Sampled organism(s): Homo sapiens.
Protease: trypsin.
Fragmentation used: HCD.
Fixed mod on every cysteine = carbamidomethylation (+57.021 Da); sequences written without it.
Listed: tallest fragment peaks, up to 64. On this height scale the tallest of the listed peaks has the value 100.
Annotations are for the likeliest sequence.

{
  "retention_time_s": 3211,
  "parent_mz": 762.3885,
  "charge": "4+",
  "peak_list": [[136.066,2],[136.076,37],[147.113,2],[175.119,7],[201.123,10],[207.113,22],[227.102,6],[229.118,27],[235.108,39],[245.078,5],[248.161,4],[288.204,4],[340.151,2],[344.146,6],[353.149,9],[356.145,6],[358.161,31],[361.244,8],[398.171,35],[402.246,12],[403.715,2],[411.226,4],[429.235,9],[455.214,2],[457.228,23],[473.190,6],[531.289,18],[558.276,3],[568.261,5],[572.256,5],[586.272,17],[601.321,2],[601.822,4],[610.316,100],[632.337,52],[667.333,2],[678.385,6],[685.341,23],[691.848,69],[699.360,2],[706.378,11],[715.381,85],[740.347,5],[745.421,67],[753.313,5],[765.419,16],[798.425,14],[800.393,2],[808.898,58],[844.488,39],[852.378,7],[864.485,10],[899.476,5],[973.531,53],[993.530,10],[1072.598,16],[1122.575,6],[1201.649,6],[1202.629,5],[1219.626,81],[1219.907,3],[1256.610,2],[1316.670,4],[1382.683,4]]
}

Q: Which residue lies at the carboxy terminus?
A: Lysine, K.

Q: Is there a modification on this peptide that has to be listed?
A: Yes, carbamylation on the N-terminus.

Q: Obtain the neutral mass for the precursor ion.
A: Mass (neutral) 3045.525 Da, computed as (m/z − 1.00728) × 4.

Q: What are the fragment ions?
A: 136.08 (imm(Y)), 147.11 (y1), 201.12 (int(VE-CO)), 207.11 (int(SF-CO)), 227.10 (int(PE)), 229.12 (int(VE)), 235.11 (int(SF)), 248.16 (y2), 340.15 (int(EEV-H2O)), 356.15 (int(PEE)), 358.16 (int(EEV)), 361.24 (y3), 398.17 (int(SFY)), 455.21 (int(PEEV)), 601.32 (b10^2), 610.32 (y11^2), 678.39 (y6), 685.34 (b17^3), 691.85 (y12^2), 765.42 (y7), 800.39 (y14-NH3^2), 808.90 (y14^2), 864.49 (y8), 993.53 (y9), 1122.58 (y10), 1219.63 (y11), 1382.68 (y12)

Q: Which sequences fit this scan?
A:
  (carb)-PKVQVEYKGETKSFYPEEVSSMVLTK	confident

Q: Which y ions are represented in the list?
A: y1, y2, y3, y6, y7, y8, y9, y10, y11, y12 and y14.

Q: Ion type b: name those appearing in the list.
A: b10 and b17.

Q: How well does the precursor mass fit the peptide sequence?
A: The calculated m/z is 762.3915, so the error is -3.9 ppm.

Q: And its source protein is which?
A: Heat shock cognate 71 kDa protein (HSPA8, P11142), residues 101 to 126.